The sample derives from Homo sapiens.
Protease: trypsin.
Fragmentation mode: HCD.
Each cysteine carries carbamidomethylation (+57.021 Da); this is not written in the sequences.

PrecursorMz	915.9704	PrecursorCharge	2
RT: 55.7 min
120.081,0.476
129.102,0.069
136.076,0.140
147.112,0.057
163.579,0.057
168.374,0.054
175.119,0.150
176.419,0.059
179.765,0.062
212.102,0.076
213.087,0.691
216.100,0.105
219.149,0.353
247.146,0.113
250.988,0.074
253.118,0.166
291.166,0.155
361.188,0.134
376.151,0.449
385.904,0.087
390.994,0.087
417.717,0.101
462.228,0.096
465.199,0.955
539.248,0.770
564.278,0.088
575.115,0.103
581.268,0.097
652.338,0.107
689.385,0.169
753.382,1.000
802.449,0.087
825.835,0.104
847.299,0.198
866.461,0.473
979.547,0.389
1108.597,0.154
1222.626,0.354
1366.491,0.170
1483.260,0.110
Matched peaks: [(147.112, "y(1) +K"), (291.166, "y(3) +SG"), (539.248, "y(5) +TM[Oxidation]"), (652.338, "y(6) +I"), (753.382, "y(7) +T"), (866.461, "y(8) +I"), (979.547, "y(9) +L"), (1108.597, "y(10) +E"), (1222.626, "y(11) +N"), (247.146, "b(2) +FV"), (361.188, "b(3) +N"), (462.228, "b(4) +T"), (129.102, "y(1)-H2O"), (689.385, "y(7)-CH4SO"), (219.149, "a(2)"), (216.100, "internal NT"), (120.081, "immonium F")]
Candidate: FVNTFNELITITM[Oxidation]SGK - 99%
Chemical formula: C82H131N19O26S
Share of listed intensity explained: 54%
Source protein: Solute carrier family 15 member 1 (SLC15A1, P46059)
Position in protein: 490-505
Observed mass: 1829.926 Da